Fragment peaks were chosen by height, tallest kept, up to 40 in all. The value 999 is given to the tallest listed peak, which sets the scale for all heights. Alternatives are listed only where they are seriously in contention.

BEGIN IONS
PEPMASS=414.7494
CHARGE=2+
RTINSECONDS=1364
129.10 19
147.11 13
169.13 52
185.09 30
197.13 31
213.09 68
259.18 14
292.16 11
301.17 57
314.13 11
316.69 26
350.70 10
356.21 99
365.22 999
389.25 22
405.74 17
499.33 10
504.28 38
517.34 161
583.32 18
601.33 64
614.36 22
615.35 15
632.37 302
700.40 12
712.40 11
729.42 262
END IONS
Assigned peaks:
  147.11 y1
  517.34 y4
  259.18 y4++
  632.37 y5
  316.69 y5++
  729.42 y6
  365.22 y6++
  197.13 b2
  129.10 y1-H2O
  499.33 y4-H2O
  614.36 y5-H2O
  615.35 y5-NH3
  712.40 y6-NH3
  356.21 y6-H2O++
  169.13 a2
  405.74 precursor-H2O++
  185.09 internal-PD-CO
  213.09 internal-PD
  314.13 internal-PDT
  583.32 internal-PDTLR
Proposed peptides: {"VPDTLRK": "very high, 98%"}
Modifications: none
Intensity explained: 91%
Bonds covered: 4 of 6
Protein match: Ubiquitin carboxyl-terminal hydrolase 32 (USP32, Q8NFA0)
Residues: 127-133
Measured neutral mass: 827.484 Da
Residues the ladder does not order: T4-R6

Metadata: Taxon: Homo sapiens. The proteins were cleaved with trypsin. How were the ions fragmented? By HCD.